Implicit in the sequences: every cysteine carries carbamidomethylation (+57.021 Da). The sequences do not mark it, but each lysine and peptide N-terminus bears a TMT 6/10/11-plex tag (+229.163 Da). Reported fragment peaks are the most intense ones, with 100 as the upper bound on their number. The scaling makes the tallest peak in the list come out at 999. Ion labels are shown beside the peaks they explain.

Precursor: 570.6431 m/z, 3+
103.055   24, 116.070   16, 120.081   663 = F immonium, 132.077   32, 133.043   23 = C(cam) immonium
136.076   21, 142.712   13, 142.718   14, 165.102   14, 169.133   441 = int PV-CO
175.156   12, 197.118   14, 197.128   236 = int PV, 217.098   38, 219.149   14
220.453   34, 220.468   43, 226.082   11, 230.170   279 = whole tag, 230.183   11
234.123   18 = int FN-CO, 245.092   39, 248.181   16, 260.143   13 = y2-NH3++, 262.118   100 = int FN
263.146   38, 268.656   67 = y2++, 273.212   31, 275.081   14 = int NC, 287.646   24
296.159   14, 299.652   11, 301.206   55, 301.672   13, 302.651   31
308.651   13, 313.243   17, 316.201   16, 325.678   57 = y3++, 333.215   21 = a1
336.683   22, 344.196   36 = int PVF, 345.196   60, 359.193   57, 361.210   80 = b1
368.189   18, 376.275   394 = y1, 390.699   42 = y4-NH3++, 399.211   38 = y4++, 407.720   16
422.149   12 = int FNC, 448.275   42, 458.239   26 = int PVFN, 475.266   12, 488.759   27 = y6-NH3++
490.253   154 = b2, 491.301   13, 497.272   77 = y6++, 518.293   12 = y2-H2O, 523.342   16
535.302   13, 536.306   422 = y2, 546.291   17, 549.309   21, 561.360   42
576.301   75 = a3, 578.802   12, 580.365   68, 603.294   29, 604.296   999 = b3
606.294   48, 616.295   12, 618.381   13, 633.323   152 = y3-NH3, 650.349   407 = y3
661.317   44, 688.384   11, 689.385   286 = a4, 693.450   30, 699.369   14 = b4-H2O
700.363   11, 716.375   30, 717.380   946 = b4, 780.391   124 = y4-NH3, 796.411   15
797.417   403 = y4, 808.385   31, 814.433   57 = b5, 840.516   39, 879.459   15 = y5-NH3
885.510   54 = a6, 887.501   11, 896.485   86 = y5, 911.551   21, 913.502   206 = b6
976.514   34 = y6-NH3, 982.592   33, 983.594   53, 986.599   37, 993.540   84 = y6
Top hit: MENIPVFNCK (99%)
Modified residues: only the fixed ones
Backbone bonds with an ion: 9 of 9
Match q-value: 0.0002
Order not fixed by the main ion series: none

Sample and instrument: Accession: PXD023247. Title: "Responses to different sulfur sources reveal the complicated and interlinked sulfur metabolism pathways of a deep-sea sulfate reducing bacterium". Species of origin: Oceanidesulfovibrio marinus. Sample conditions: run type: fraction series; strain: CS1; material: cells. Enzyme used for proteolysis: trypsin. How were the spectra acquired? On Q Exactive Plus, using HCD.